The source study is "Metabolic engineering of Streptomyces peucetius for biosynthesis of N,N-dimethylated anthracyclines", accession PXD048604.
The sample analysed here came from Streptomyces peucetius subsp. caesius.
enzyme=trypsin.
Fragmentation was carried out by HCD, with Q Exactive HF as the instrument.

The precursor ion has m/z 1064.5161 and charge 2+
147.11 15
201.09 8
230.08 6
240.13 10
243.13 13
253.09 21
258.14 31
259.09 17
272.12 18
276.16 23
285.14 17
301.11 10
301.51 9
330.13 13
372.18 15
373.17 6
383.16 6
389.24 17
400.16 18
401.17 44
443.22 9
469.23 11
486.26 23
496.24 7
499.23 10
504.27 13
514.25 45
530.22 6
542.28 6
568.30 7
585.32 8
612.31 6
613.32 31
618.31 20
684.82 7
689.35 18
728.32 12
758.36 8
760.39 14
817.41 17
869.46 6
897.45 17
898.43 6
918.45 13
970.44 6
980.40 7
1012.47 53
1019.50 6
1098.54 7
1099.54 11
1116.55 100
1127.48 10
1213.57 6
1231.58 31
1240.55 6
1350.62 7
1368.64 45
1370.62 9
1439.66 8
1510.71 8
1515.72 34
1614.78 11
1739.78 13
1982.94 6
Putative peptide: AAEELVFHDPTTGAANDIEK
Assignment confidence: 99%
Formula: C92H142N24O34
Monoisotopic mass: 2127.0120 Da
Share of listed intensity explained: 86%
Bonds covered: 17 of 19
From protein: ATP-dependent zinc metalloprotease FtsH (ftsH, A0ABY6I9C2)
Position in protein: 493-512
Protein's organism: Streptomyces peucetius
Observed mass: 2127.018 Da
Order not fixed by the main ion series: A1-E3
Peak assignments:
147.11 15 y1
201.09 8 int(AE)
230.08 6 int(ND)
240.13 10 none
243.13 13 int(EL)
253.09 21 int(HD)
258.14 31 y2-H2O
259.09 17 int(EE)
272.12 18 b3
276.16 23 y2
285.14 17 int(FH)
301.11 10 int(AND)
301.51 9 none
330.13 13 int(AEE)
372.18 15 none
373.17 6 a4
383.16 6 b4-H2O
389.24 17 y3
400.16 18 int(FHD)
401.17 44 b4
443.22 9 int(AEEL)
469.23 11 none
486.26 23 y4-H2O
496.24 7 b5-H2O
499.23 10 int(VFHD)
504.27 13 y4
514.25 45 b5
530.22 6 none
542.28 6 none
568.30 7 none
585.32 8 a6
612.31 6 none
613.32 31 b6
618.31 20 y5
684.82 7 b13^2
689.35 18 y6
728.32 12 none
758.36 8 y14^2
760.39 14 b7
817.41 17 y8
869.46 6 none
897.45 17 b8
898.43 6 none
918.45 13 y9
970.44 6 none
980.40 7 none
1012.47 53 b9
1019.50 6 y10
1098.54 7 y11-H2O
1099.54 11 none
1116.55 100 y11
1127.48 10 none
1213.57 6 y12-H2O
1231.58 31 y12
1240.55 6 none
1350.62 7 b13-H2O
1368.64 45 b13
1370.62 9 none
1439.66 8 b14
1510.71 8 b15
1515.72 34 y14
1614.78 11 y15
1739.78 13 b17
1982.94 6 none